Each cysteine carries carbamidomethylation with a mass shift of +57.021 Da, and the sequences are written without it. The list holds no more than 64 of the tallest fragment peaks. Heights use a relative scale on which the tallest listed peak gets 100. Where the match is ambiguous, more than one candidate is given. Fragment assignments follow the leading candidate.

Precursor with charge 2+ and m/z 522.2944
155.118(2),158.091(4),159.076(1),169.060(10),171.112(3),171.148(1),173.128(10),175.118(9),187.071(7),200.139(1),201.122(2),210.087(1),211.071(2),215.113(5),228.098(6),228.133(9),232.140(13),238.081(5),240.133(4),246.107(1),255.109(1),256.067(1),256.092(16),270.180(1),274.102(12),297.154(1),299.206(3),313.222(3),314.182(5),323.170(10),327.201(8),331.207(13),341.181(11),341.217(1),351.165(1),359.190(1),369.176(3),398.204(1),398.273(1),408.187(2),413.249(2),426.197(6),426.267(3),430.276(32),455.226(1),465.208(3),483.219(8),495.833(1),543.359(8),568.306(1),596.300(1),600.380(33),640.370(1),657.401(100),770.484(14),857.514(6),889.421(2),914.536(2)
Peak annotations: 175.118 -> y1 +R, 232.140 -> y2 +G, 331.207 -> y3 +V, 430.276 -> y4 +V, 543.359 -> y5 +I, 600.380 -> y6 +G, 657.401 -> y7 +G, 770.484 -> y8 +L, 857.514 -> y9 +S, 914.536 -> y10 +G, 187.071 -> b2 +EG, 274.102 -> b3 +S, 158.091 -> y1-NH3, 215.113 -> y2-NH3, 314.182 -> y3-NH3, 413.249 -> y4-NH3, 640.370 -> y7-NH3, 169.060 -> b2-H2O, 256.092 -> b3-H2O, 369.176 -> b4-H2O, 426.197 -> b5-H2O, 483.219 -> b6-H2O, 596.300 -> b7-H2O, 159.076 -> a2, 246.107 -> a3, 171.112 -> int. LG, 173.128 -> int. SL-CO, 201.122 -> int. SL, 228.133 -> int. LGG, 270.180 -> int. GIV, 327.201 -> int. GGIV, 341.217 -> int. LGGI
Assignment: EGSLGGIVVGR (99%)
Modified residues: none; Precursor error: -2.7 ppm; Share of listed intensity explained: 83%; Backbone bonds with an ion: 10 of 10; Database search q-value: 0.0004; Order taken from the database: none

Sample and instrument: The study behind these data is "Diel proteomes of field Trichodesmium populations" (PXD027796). Hand-picked colonies rinsed in filtered seawater, collected on 0.2 µm filters and flash frozen; SDS protein extraction, tube-gel trypsin digestion; 4 h C18 nanoLC gradient on a Q Exactive HF, MS1 m/z 380-1280, data-dependent acquisition. Experimental condition: organism: Trichodesmium; material: colonies of mixed morphology; setting: open ocean surface, subtropical Atlantic; extract: SDS protein extract, tryptic digest. The protease here was trypsin. The peptides were measured on Q Exactive HF.